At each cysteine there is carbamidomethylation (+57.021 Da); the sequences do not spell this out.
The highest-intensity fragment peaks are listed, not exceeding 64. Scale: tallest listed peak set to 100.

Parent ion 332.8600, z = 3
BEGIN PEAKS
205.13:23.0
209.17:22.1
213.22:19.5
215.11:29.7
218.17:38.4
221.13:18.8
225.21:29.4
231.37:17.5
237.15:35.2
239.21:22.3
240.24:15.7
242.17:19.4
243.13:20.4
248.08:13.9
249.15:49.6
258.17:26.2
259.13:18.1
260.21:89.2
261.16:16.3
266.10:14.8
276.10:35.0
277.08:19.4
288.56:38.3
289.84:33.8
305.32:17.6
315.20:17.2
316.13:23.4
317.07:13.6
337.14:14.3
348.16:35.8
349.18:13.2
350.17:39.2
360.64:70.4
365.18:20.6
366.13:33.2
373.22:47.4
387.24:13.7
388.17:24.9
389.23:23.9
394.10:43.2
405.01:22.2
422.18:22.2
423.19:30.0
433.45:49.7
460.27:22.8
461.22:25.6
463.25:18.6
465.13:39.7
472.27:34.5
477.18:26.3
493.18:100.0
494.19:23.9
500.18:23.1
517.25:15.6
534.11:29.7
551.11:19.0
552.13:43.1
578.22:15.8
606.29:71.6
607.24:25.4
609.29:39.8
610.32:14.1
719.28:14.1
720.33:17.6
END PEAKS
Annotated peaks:
y4++ 237.15
y2-H2O+ or b3-H2O+ 242.17
y2+ 260.21
y5++ 305.32
y3+ 373.22
b4+ 388.17
y7++ 405.01
y8++ 433.45
y4+ 472.27
y5+ 609.29
y5+ 13C 610.32
Proposed sequence: MGAQHVIIK
Match confidence: very strong
Mods: none | Formula: C44H77N13O11S | Calculated mass: 995.5586 Da | Error: -0.5 ppm | Intensity explained: 21% | Backbone bonds with an ion: 6 of 8 | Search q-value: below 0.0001 | From protein: Hydroxymethylpyrimidine/phosphomethylpyrimidine kinase (thiD, O31620) | Observed mass: 995.558 Da

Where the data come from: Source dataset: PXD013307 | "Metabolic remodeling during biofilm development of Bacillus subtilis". The biological source of the sample is Bacillus subtilis subsp. subtilis NCIB 3610 = ATCC 6051 = DSM 10. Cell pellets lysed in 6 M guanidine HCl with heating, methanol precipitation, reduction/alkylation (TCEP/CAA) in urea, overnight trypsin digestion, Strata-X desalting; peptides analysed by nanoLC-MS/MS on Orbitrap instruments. Experimental condition: strain: NCIB 3610; material: pellicle biofilm cells; time: 28 h. Peptides were generated by digestion with trypsin. Acquired with HCD fragmentation. Fragments were measured at unit resolution, so match them within 0.5 m/z.